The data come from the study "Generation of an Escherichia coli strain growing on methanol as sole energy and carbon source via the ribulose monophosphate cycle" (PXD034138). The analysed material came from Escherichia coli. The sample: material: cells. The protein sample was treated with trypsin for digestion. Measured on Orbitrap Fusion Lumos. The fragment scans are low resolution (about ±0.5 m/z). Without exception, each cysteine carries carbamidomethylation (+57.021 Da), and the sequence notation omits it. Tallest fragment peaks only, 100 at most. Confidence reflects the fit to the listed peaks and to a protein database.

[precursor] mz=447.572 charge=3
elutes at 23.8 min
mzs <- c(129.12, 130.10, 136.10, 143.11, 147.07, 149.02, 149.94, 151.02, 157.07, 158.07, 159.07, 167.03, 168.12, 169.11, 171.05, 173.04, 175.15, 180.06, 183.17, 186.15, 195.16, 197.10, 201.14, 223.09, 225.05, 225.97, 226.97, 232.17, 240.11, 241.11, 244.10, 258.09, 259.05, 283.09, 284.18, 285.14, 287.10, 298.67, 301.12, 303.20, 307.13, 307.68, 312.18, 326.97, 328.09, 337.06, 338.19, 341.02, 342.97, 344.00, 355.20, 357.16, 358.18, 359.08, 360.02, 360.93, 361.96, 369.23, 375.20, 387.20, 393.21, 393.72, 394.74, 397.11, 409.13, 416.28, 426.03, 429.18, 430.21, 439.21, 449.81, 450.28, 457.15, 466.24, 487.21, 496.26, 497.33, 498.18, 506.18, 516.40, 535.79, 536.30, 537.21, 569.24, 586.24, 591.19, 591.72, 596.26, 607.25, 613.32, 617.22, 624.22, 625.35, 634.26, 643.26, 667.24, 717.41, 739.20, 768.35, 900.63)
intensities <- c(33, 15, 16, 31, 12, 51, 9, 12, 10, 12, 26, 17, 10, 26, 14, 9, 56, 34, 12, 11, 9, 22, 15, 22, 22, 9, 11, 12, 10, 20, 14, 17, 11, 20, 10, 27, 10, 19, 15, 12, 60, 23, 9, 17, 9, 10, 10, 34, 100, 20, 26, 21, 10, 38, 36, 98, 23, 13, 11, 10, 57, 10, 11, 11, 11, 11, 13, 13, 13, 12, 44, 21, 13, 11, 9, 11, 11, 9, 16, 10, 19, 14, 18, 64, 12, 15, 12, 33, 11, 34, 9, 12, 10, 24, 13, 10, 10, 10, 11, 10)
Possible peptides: {"AAQGDITAPGGARR": "very high, 99%"}
Monoisotopic mass: 1339.6957 Da
Intensity explained: 18%
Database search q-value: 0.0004
Neutral mass: 1339.694 Da
Order taken from the database: G4-D5, G10-R13
Peaks accounted for: 342.97 y7++, 393.21 y8++, 175.15 y1+, 449.81 y9++, 613.32 y6+, 143.11 b2+, 535.79 y11++, 516.40 y5+